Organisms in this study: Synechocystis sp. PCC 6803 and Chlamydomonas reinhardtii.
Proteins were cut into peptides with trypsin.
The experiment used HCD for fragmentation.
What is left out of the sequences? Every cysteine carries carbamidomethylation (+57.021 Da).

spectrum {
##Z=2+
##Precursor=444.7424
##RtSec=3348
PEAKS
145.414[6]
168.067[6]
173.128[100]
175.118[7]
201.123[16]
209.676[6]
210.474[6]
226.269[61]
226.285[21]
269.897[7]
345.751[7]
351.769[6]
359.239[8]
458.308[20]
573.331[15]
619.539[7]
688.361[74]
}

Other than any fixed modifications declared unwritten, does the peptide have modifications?
Modifications to report: none.

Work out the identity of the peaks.
- 175.118: y1
- 359.239: y3
- 458.308: y4
- 573.331: y5
- 688.361: y6
- 201.123: b2
- 173.128: a2

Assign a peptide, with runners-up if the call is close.
SLDDVIAR
Est. probability: 95%
Could also be: -

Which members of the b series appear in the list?
b2.